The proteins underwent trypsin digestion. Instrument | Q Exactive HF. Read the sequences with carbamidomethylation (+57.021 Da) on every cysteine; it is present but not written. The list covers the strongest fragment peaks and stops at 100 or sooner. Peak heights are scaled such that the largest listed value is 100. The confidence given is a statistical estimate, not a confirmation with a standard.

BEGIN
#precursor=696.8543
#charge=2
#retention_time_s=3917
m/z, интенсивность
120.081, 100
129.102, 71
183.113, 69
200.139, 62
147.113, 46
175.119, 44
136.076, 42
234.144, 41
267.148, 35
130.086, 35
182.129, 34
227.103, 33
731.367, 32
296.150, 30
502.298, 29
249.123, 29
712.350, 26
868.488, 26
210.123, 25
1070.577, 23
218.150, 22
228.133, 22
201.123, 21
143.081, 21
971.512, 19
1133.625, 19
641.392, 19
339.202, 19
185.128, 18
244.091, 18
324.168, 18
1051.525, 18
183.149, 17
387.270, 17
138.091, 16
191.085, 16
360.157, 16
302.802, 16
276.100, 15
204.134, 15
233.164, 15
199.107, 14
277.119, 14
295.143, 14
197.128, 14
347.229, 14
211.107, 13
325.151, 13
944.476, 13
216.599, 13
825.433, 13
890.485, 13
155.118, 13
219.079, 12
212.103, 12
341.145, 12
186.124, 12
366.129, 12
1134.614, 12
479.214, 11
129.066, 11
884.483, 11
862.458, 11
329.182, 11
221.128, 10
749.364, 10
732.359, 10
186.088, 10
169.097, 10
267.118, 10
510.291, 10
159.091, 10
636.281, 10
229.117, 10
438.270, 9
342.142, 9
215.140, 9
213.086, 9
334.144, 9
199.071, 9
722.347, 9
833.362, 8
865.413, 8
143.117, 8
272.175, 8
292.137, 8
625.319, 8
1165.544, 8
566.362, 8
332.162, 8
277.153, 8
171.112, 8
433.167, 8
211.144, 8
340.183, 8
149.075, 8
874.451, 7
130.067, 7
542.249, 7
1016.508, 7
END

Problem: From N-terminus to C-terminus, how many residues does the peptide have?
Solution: 12 amino acid residues.

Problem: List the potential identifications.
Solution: QVNPEISDYISK (99%)

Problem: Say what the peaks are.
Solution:
129.102  y1-H2O
130.086  y1-NH3
136.076  imm. Y
147.113  y1
200.139  a2
210.123  b2-H2O
211.107  b2-NH3
228.133  b2
234.144  y2
324.168  b3-H2O
325.151  b3-NH3
341.145  int NPE
347.229  y3
366.129  int SDY
479.214  int ISDY
510.291  y4
542.249  int PEISD
625.319  y5
712.350  y6
825.433  y7
1051.525  y9

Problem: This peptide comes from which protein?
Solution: Peptidoglycan D,D-transpeptidase FtsI (ftsI, B4F117, Proteus mirabilis), residues 151 to 162.

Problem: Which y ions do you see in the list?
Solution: y1, y2, y3, y4, y5, y6, y7 and y9.

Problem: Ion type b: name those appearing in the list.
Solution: b2.